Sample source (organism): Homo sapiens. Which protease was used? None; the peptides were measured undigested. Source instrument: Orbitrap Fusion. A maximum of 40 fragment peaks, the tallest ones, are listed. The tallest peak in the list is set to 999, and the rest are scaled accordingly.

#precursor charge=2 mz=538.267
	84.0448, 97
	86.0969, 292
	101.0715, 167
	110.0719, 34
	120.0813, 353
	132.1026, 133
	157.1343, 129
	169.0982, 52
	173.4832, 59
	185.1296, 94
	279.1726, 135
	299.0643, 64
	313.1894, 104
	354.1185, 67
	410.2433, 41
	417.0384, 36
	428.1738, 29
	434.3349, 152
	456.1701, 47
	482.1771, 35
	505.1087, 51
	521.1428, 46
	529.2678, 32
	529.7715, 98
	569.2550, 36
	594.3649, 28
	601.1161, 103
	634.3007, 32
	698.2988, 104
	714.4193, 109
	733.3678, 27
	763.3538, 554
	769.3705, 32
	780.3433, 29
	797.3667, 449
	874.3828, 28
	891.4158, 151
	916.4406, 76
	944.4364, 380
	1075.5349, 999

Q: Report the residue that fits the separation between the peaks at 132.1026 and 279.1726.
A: Taking the difference yields 147.0700, in agreement with phenylalanine (F), residue mass 147.0684.

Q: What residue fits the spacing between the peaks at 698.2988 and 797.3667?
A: Difference 99.0679, in line with valine (V) (residue mass 99.0684).

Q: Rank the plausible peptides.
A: NM[+15.9949]GHIEVFL - almost certain

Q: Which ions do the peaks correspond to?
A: 1075.5349 is p; 797.3667 is b7; 944.4364 is b8; 120.0813 is imm F; 86.0969 is imm L/I; 279.1726 is y2; 132.1026 is y1; 698.2988 is b6; 84.0448 is imm E-H2O; 916.4406 is a8; 456.1701 is b4; 569.2550 is b5; 110.0719 is imm H; 769.3705 is a7; 529.2678 is p-H2O++; 634.3007 is b6-CH4SO; 780.3433 is b7-NH3; 428.1738 is a4; 733.3678 is b7-CH4SO

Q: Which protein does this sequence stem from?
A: Glomulin (GLMN, Q92990), residues 316 to 324.